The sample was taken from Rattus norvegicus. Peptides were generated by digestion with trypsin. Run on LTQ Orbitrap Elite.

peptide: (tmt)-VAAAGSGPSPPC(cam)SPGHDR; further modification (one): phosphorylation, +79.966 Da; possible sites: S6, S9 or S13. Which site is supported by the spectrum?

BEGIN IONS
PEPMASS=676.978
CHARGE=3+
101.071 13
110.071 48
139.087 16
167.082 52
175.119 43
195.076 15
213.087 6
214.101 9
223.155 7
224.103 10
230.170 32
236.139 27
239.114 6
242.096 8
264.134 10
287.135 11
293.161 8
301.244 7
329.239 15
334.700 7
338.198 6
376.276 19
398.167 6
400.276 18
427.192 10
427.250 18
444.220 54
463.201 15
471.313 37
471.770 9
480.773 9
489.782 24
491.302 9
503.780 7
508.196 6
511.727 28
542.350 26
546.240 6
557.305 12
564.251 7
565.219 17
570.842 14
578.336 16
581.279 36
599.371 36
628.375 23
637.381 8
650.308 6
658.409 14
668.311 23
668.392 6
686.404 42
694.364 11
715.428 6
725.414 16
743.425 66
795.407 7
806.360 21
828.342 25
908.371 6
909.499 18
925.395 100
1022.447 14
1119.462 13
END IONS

The ion evidence from b6 at 686.404 and b7 at 743.425 matches a modified S9 and not a modification on S6. A modification at S9 accounts for y9(2+) at 511.727, y7 at 828.342 and y8 at 925.395, whereas one at S13 does not. The peptide is (tmt)-VAAAGSGPS(ph)PPC(cam)SPGHDR; the site is S9.

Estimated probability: 0.99
Interpreted peaks:
  175.119 y1
  581.279 y5
  668.311 y6
  828.342 y7
  925.395 y8
  463.201 y8(2+)
  1022.447 y9
  511.727 y9(2+)
  329.239 b1
  400.276 b2
  471.313 b3
  542.350 b4
  599.371 b5
  686.404 b6
  743.425 b7
  564.251 y5-NH3
  908.371 y8-NH3
  546.240 y10-H3PO4(2+)
  668.392 b6-H2O
  725.414 b7-H2O
  909.499 b9-H3PO4
  301.244 a1
  658.409 a6
  715.428 a7
  287.135 AAGS internal
  110.071 immonium H
  230.170 whole tag